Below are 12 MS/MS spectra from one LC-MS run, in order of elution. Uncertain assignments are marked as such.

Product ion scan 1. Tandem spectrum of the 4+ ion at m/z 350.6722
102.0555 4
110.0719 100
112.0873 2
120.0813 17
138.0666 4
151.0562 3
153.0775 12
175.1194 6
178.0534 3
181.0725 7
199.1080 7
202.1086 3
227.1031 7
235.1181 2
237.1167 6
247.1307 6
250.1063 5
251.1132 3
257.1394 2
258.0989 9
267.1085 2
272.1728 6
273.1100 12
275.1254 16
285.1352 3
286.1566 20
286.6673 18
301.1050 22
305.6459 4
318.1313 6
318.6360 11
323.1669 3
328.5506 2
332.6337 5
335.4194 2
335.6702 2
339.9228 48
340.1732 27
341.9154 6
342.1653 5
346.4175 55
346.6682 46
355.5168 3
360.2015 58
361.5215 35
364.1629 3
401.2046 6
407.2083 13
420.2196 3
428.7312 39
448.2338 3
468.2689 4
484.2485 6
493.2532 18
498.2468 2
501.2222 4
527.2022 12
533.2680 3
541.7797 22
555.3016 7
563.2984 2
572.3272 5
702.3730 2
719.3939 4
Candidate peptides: {"(carb)-HHPEHFSGRPR": "70%"}
Measured neutral mass: 1398.660 Da
Fragment assignments: [(175.1194, "y1"), (272.1728, "y2"), (572.3272, "y5"), (286.6673, "y5^2"), (719.3939, "y6"), (360.2015, "y6^2"), (428.7312, "y7^2"), (286.1566, "y7^3"), (493.2532, "y8^2"), (247.1307, "y8^4"), (541.7797, "y9^2"), (361.5215, "y9^3"), (407.2083, "y10^3"), (181.0725, "b1"), (318.1313, "b2"), (468.2689, "y4-NH3"), (555.3016, "y5-NH3"), (702.3730, "y6-NH3"), (420.2196, "y7-NH3^2"), (484.2485, "y8-H2O^2"), (533.2680, "y9-NH3^2"), (153.0775, "a1"), (346.4175, "precursor-NH3^4"), (199.1080, "int PE-CO"), (227.1031, "int PE"), (235.1181, "int HP"), (257.1394, "int HF-CO"), (267.1085, "int EH"), (285.1352, "int HF"), (364.1629, "int HPE"), (448.2338, "int FSGR"), (501.2222, "int HPEH"), (102.0555, "Imm-E"), (110.0719, "Imm-H"), (112.0873, "Imm-R-NH3"), (120.0813, "Imm-F"), (346.6682, "precursor-NH3^4 M+1")]

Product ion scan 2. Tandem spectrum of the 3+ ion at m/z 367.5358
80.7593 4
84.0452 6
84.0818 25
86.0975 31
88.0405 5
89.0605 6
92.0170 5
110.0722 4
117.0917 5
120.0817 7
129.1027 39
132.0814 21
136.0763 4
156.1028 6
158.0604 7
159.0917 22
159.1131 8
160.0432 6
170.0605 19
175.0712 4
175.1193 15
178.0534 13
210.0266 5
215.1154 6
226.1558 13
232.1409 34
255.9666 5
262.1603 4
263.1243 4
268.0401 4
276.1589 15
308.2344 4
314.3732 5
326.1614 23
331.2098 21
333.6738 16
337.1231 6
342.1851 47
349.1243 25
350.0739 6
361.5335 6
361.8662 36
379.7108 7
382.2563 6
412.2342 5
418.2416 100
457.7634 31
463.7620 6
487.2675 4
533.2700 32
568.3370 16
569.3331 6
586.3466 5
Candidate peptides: {"WRPKN(deam)SVGR": "99%"}
PTMs: deamidation on N5
Elemental formula: C48H77N17O13
Theoretical neutral mass: 1099.5887 Da
Mass error: -2.8 ppm
Intensity explained: 62%
Cleavages seen: 7 of 8
Measured neutral mass: 1099.586 Da
Fragment assignments: [(175.1193, "y1"), (232.1409, "y2"), (331.2098, "y3"), (418.2416, "y4"), (533.2700, "y5"), (379.7108, "y7^2"), (457.7634, "y8^2"), (568.3370, "b4"), (342.1851, "b5^2"), (215.1154, "y2-NH3"), (326.1614, "b2-NH3"), (276.1589, "b4-NH3^2"), (333.6738, "b5-NH3^2"), (361.5335, "precursor-H2O^3"), (361.8662, "precursor-NH3^3"), (226.1558, "int PK"), (382.2563, "int RPK"), (84.0818, "Imm-K-NH3"), (159.0917, "Imm-W")]

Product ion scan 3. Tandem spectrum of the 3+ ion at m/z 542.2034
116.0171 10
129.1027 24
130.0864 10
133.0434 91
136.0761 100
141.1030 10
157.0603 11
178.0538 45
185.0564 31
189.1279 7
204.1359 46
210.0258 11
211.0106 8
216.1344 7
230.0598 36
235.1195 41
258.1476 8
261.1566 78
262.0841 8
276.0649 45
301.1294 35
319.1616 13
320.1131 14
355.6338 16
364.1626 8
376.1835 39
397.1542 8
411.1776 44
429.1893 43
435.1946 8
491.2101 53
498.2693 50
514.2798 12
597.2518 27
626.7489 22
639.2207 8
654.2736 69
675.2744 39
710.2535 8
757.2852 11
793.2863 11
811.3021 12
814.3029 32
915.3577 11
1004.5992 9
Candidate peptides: {"C(cam)DPHEATC(cam)YDD(cam)GK": "35%", "C(cam)DPHEATC(cam)YD(cam)DGK": "35%", "C(cam)DPHEATC(cam)YDDGK(cam)": "5%"}
The doubt is over which residue is modified.
Measured neutral mass: 1623.588 Da
Fragment assignments, assuming the first: [(204.1359, "y2"), (376.1835, "y3"), (491.2101, "y4"), (654.2736, "y5"), (814.3029, "y6"), (915.3577, "y7"), (626.7489, "y10^2"), (675.2744, "y11^2"), (276.0649, "b2"), (639.2207, "b5"), (320.1131, "b5^2"), (710.2535, "b6"), (355.6338, "b6^2"), (811.3021, "b7"), (129.1027, "y1-H2O"), (130.0864, "y1-NH3"), (793.2863, "b7-H2O"), (397.1542, "b7-H2O^2"), (133.0434, "a1"), (235.1195, "int PH"), (262.0841, "int TC(cam)"), (364.1626, "int PHE"), (136.0761, "Imm-Y")]

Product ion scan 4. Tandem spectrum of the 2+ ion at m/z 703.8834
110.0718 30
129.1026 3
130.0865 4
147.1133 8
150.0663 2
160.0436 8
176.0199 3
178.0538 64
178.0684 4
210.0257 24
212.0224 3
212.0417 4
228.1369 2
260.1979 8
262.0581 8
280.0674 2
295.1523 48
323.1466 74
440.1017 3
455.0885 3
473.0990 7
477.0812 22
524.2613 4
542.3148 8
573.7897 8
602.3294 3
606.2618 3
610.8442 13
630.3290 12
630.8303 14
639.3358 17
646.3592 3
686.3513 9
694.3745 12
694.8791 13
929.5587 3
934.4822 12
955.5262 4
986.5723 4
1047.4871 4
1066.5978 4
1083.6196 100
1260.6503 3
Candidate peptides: {"GGAHPGEGRVEVLK isolated at M+1": "99%"}
PTMs: none
Elemental formula: C60H100N20O19
Theoretical neutral mass: 1404.7474 Da
Intensity explained: 65%
Cleavages seen: 9 of 13
Measured neutral mass: 1405.752 Da (M+1 peak)
Fragment assignments: [(147.1133, "y1"), (260.1979, "y2"), (929.5587, "y8"), (986.5723, "y9"), (1083.6196, "y10"), (542.3148, "y10^2"), (610.8442, "y11^2"), (646.3592, "y12^2"), (323.1466, "b4"), (606.2618, "b7"), (1047.4871, "b11"), (524.2613, "b11^2"), (573.7897, "b12^2"), (630.3290, "b13^2"), (129.1026, "y1-H2O"), (130.0865, "y1-NH3"), (1066.5978, "y10-NH3"), (602.3294, "y11-NH3^2"), (295.1523, "a4"), (694.3745, "precursor-H2O^2"), (694.8791, "precursor-NH3^2"), (110.0718, "Imm-H"), (630.8303, "b13^2 M+1")]

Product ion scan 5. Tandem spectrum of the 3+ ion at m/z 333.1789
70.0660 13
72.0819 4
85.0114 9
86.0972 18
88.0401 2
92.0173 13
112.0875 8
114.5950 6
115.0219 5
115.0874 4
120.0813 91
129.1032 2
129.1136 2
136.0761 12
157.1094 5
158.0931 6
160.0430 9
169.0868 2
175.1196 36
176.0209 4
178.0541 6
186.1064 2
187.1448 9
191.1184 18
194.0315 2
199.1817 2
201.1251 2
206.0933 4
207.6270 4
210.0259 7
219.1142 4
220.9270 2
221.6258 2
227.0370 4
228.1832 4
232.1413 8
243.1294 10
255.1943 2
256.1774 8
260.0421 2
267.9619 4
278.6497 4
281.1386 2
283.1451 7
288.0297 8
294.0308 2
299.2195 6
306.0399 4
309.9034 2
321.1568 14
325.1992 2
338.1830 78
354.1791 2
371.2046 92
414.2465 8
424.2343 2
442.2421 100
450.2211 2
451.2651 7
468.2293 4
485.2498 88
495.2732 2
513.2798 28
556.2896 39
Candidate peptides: {"RVN(deam)AAFYR": "99%"}
PTMs: deamidation on N3
Elemental formula: C45H68N14O12
Theoretical neutral mass: 996.5141 Da
Mass error: +0.8 ppm
Intensity explained: 78%
Cleavages seen: 6 of 7
Measured neutral mass: 996.515 Da
Fragment assignments: [(175.1196, "y1"), (338.1830, "y2"), (485.2498, "y3"), (243.1294, "y3^2"), (556.2896, "y4"), (278.6497, "y4^2"), (256.1774, "b2"), (371.2046, "b3"), (186.1064, "b3^2"), (442.2421, "b4"), (221.6258, "b4^2"), (513.2798, "b5"), (157.1094, "y1-H2O"), (158.0931, "y1-NH3"), (321.1568, "y2-NH3"), (468.2293, "y3-NH3"), (354.1791, "b3-NH3"), (424.2343, "b4-H2O"), (495.2732, "b5-H2O"), (129.1136, "a1"), (228.1832, "a2"), (414.2465, "a4"), (191.1184, "int AF-CO"), (219.1142, "int AF"), (72.0819, "Imm-V"), (112.0875, "Imm-R-NH3"), (120.0813, "Imm-F"), (136.0761, "Imm-Y")]

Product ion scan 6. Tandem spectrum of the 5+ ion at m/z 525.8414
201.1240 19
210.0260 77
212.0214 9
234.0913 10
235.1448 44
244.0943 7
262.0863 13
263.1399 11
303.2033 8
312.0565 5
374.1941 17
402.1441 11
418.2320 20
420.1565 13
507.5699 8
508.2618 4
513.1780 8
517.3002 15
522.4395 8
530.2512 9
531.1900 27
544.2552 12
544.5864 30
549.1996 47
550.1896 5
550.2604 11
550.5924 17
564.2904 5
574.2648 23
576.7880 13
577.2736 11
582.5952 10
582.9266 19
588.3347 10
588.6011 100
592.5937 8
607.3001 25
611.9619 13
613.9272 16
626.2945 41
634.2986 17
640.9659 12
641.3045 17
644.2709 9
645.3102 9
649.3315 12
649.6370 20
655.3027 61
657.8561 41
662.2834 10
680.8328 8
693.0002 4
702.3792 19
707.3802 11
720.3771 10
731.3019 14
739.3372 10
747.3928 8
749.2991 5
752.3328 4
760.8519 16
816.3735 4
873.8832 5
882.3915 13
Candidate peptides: {"C(cam)TGTELSLDQC(cam)AHHGTHITC(cam)K(carb)R": "75%"}
Measured neutral mass: 2624.171 Da
Fragment assignments: [(607.3001, "y4"), (720.3771, "y5"), (508.2618, "y8^2"), (576.7880, "y9^2"), (645.3102, "y10^2"), (680.8328, "y11^2"), (760.8519, "y12^2"), (507.5699, "y12^3"), (550.2604, "y13^3"), (882.3915, "y14^2"), (588.6011, "y14^3"), (626.2945, "y15^3"), (655.3027, "y16^3"), (693.0002, "y17^3"), (262.0863, "b2"), (420.1565, "b4"), (549.1996, "b5"), (662.2834, "b6"), (702.3792, "y5-H2O"), (752.3328, "y12-NH3^2"), (816.3735, "y13-NH3^2"), (873.8832, "y14-NH3^2"), (402.1441, "b4-H2O"), (531.1900, "b5-H2O"), (644.2709, "b6-H2O"), (731.3019, "b7-H2O"), (234.0913, "a2"), (522.4395, "precursor-NH3^5"), (201.1240, "int LS"), (244.0943, "int DQ"), (550.5924, "y13^3 M+1")]

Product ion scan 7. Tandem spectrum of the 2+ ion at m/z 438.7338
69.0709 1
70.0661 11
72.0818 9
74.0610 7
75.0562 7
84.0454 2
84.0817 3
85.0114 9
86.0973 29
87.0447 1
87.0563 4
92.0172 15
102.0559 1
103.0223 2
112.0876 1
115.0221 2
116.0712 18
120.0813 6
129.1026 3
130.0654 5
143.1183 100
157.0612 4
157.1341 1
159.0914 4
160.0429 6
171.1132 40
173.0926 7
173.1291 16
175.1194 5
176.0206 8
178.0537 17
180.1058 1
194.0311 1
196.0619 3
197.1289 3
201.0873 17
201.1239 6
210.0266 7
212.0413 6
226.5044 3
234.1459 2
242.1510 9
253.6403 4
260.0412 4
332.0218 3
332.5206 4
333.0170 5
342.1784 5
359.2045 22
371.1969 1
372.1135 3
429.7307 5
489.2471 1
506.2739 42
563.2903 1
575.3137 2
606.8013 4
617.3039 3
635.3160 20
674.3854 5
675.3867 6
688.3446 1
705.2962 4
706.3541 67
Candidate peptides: {"GIAEFPSR": "98%"}
PTMs: none
Elemental formula: C39H61N11O12
Theoretical neutral mass: 875.4501 Da
Mass error: +3.3 ppm
Intensity explained: 66%
Cleavages seen: 5 of 7
Measured neutral mass: 875.453 Da
Fragment assignments: [(175.1194, "y1"), (359.2045, "y3"), (506.2739, "y4"), (253.6403, "y4^2"), (635.3160, "y5"), (706.3541, "y6"), (171.1132, "b2"), (242.1510, "b3"), (371.1969, "b4"), (342.1784, "y3-NH3"), (489.2471, "y4-NH3"), (617.3039, "y5-H2O"), (688.3446, "y6-H2O"), (143.1183, "a2"), (429.7307, "precursor-H2O^2"), (173.0926, "int AE-CO"), (201.0873, "int AE"), (70.0661, "Imm-P"), (84.0454, "Imm-E-H2O"), (86.0973, "Imm-L/I"), (102.0559, "Imm-E"), (112.0876, "Imm-R-NH3"), (120.0813, "Imm-F")]

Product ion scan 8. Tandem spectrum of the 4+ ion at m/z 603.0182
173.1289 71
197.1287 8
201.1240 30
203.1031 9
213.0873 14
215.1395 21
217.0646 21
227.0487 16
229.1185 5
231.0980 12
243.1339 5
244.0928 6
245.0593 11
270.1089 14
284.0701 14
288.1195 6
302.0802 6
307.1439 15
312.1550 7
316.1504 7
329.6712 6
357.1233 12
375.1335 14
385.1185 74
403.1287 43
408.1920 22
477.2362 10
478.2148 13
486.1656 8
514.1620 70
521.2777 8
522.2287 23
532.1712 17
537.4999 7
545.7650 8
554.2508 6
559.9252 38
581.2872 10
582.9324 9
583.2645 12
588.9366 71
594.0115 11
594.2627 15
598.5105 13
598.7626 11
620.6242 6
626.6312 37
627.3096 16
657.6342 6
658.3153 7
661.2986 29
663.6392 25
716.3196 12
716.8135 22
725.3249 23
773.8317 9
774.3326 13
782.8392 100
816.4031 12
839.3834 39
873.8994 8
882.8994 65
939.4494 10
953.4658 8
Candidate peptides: {"C(pyrocam)TGTELSLDQC(cam)AHHGTHITC(cam)K": "75%"}
Measured neutral mass: 2408.044 Da
Fragment assignments: [(307.1439, "y2"), (408.1920, "y3"), (521.2777, "y4"), (329.6712, "y5^2"), (816.4031, "y7"), (953.4658, "y8"), (477.2362, "y8^2"), (545.7650, "y9^2"), (581.2872, "y10^2"), (661.2986, "y11^2"), (725.3249, "y12^2"), (782.8392, "y13^2"), (522.2287, "y13^3"), (839.3834, "y14^2"), (559.9252, "y14^3"), (882.8994, "y15^2"), (588.9366, "y15^3"), (939.4494, "y16^2"), (626.6312, "y16^3"), (245.0593, "b2"), (302.0802, "b3"), (403.1287, "b4"), (532.1712, "b5"), (716.3196, "y12-H2O^2"), (716.8135, "y12-NH3^2"), (773.8317, "y13-H2O^2"), (774.3326, "y13-NH3^2"), (873.8994, "y15-H2O^2"), (227.0487, "b2-H2O"), (284.0701, "b3-H2O"), (385.1185, "b4-H2O"), (514.1620, "b5-H2O"), (217.0646, "a2"), (375.1335, "a4"), (598.5105, "precursor-H2O^4"), (598.7626, "precursor-NH3^4"), (173.1289, "int LS-CO"), (197.1287, "int IT-H2O"), (201.1240, "int LS"), (203.1031, "int TE-CO"), (213.0873, "int TE-H2O"), (215.1395, "int IT"), (229.1185, "int LD"), (231.0980, "int TE"), (243.1339, "int EL"), (244.0928, "int DQ"), (270.1089, "int GTE-H2O"), (288.1195, "int GTE"), (316.1504, "int SLD")]

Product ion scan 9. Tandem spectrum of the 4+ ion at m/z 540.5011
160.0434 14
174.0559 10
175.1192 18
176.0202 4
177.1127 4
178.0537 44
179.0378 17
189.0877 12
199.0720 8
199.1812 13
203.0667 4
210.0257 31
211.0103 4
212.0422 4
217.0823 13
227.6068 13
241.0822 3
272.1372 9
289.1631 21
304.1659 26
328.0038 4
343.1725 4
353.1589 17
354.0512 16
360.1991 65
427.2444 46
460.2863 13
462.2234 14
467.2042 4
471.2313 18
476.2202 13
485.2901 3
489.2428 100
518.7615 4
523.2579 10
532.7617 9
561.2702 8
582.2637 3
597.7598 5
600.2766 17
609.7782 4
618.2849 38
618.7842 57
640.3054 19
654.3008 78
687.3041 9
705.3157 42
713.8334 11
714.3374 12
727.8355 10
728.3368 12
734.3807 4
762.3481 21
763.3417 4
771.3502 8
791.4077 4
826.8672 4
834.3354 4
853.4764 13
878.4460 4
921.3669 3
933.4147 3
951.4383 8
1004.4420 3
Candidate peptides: {"IW(kyn)VHNC(cam)HIGDAFSEEANR": "85%"}
PTMs: oxidation to kynurenine on W2 and carbamidomethylation on C6
Elemental formula: C92H135N29O30S
Theoretical neutral mass: 2157.9650 Da
Mass error: +4.7 ppm
Intensity explained: 64%
Cleavages seen: 12 of 17
Measured neutral mass: 2157.975 Da
Fragment assignments: [(175.1192, "y1"), (289.1631, "y2"), (360.1991, "y3"), (489.2428, "y4"), (618.2849, "y5"), (705.3157, "y6"), (353.1589, "y6^2"), (304.1659, "b2"), (951.4383, "b7"), (476.2202, "b7^2"), (532.7617, "b8^2"), (561.2702, "b9^2"), (618.7842, "b10^2"), (654.3008, "b11^2"), (727.8355, "b12^2"), (771.3502, "b13^2"), (272.1372, "y2-NH3"), (343.1725, "y3-NH3"), (471.2313, "y4-H2O"), (600.2766, "y5-H2O"), (687.3041, "y6-H2O"), (933.4147, "b7-H2O"), (609.7782, "b10-H2O^2"), (762.3481, "b13-H2O^2"), (826.8672, "b14-H2O^2"), (189.0877, "int SE-CO"), (199.0720, "int SE-H2O"), (217.0823, "int SE"), (728.3368, "b12^2 M+1")]

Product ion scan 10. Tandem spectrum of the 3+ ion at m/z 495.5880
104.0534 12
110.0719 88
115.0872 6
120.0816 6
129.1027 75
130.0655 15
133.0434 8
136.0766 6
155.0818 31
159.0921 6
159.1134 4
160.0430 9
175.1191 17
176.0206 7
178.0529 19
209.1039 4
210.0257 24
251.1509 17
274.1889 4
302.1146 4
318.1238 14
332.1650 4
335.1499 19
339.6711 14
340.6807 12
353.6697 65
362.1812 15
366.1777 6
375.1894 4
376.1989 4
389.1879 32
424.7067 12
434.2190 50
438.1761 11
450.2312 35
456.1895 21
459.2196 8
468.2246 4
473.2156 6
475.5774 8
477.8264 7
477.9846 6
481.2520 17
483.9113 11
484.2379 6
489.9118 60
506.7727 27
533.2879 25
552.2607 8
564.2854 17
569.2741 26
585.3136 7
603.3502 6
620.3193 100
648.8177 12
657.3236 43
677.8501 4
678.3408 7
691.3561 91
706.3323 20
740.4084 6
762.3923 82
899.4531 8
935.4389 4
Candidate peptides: {"(carb)-KWDLHAASVVC(cam)R": "70%", "K(carb)WDLHAASVVC(cam)R": "20%"}
The doubt is over which residue is modified.
Measured neutral mass: 1483.742 Da
Fragment assignments, assuming the first: [(175.1191, "y1"), (335.1499, "y2"), (434.2190, "y3"), (533.2879, "y4"), (620.3193, "y5"), (691.3561, "y6"), (762.3923, "y7"), (899.4531, "y8"), (450.2312, "y8^2"), (506.7727, "y9^2"), (564.2854, "y10^2"), (657.3236, "y11^2"), (473.2156, "b3"), (362.1812, "b5^2"), (318.1238, "y2-NH3"), (648.8177, "y11-NH3^2"), (456.1895, "b3-NH3"), (569.2741, "b4-NH3"), (706.3323, "b5-NH3"), (353.6697, "b5-NH3^2"), (389.1879, "b6-NH3^2"), (424.7067, "b7-NH3^2"), (935.4389, "b8-NH3"), (468.2246, "b8-NH3^2"), (489.9118, "precursor-NH3^3"), (209.1039, "int HA"), (251.1509, "int LH"), (302.1146, "int WD"), (366.1777, "int DLH"), (552.2607, "int WDLH"), (110.0719, "Imm-H"), (133.0434, "Imm-C(cam)"), (159.0921, "Imm-W")]

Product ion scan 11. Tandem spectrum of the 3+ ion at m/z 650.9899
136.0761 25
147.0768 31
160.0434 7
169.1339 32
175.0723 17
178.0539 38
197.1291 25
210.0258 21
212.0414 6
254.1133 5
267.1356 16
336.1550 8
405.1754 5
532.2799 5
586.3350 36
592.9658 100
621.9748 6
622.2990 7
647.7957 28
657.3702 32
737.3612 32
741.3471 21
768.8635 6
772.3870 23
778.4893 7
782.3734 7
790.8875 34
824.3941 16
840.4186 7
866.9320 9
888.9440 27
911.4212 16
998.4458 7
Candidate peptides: {"SSPVVIDASTAIDAPSNLR with a calcium ion in place of two protons (+37.947 Da) (unlocalised)": "40%"}
Measured neutral mass: 1949.948 Da
Fragment assignments: [(586.3350, "y5"), (657.3702, "y6"), (772.3870, "y7"), (741.3471, "y14^2"), (790.8875, "y15^2"), (840.4186, "y16^2"), (888.9440, "y17^2"), (592.9658, "y17^3"), (621.9748, "y18^3"), (175.0723, "b2"), (782.3734, "y15-NH3^2"), (254.1133, "b3-H2O"), (147.0768, "a2")]

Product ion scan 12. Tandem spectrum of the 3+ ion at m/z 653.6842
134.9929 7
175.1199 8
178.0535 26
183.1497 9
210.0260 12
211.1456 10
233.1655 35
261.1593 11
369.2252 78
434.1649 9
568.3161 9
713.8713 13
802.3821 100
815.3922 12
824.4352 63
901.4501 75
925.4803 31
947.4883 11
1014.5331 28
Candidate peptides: {"FLATTPNSLLVSW(diox)QPPR": "40%"}
Measured neutral mass: 1958.031 Da
Fragment assignments: [(175.1199, "y1"), (369.2252, "y3"), (802.3821, "y6"), (901.4501, "y7"), (1014.5331, "y8"), (261.1593, "b2"), (815.3922, "b8-NH3"), (233.1655, "a2"), (434.1649, "int SW(diox)Q")]

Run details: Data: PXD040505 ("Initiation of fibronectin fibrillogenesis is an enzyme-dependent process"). This one is from Homo sapiens. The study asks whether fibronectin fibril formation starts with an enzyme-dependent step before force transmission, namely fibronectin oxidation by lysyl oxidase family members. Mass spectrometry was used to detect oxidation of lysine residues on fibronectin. The protease here was trypsin. Fragmentation was done with HCD.